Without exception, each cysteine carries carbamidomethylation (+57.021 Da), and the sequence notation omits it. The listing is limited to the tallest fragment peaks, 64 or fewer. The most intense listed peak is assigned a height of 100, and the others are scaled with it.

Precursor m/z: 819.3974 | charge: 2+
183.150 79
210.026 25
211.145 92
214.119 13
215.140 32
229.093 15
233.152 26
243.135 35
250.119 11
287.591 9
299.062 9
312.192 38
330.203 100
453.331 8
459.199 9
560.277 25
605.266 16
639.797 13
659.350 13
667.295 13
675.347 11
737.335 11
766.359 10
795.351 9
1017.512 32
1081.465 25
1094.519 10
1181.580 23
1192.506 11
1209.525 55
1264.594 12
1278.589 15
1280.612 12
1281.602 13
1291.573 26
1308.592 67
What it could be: {"NNSVQGHNTEQVPLT": 0.90}
Mods: none; Elemental formula: C67H108N22O26; Precursor mass error: -0.2 ppm; Matched intensity: 64%; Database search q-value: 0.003; Order not shown by the fragments: S3-H7, N8-E10, L14-T15
Ion assignments:
183.150 79 int. PL-CO
210.026 25 unknown
211.145 92 int. PL
214.119 13 unknown
215.140 32 y2-H2O
229.093 15 b2
233.152 26 y2
243.135 35 unknown
250.119 11 unknown
287.591 9 unknown
299.062 9 unknown
312.192 38 y3-H2O
330.203 100 y3
453.331 8 unknown
459.199 9 unknown
560.277 25 unknown
605.266 16 b11 2+
639.797 13 unknown
659.350 13 unknown
667.295 13 unknown
675.347 11 unknown
737.335 11 b7
766.359 10 unknown
795.351 9 unknown
1017.512 32 unknown
1081.465 25 b10
1094.519 10 unknown
1181.580 23 unknown
1192.506 11 b11-NH3
1209.525 55 b11
1264.594 12 unknown
1278.589 15 unknown
1280.612 12 unknown
1281.602 13 unknown
1291.573 26 b12-NH3
1308.592 67 b12

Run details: Sample details: organism: Plasmodium falciparum; strain: NF54; extract: streptavidin pull-down of biotinylated proteins; method: nanoLC-MS/MS Orbitrap Exploris 480 DDA positive mode. Proteins were cut into peptides with trypsin. Fragmentation: HCD.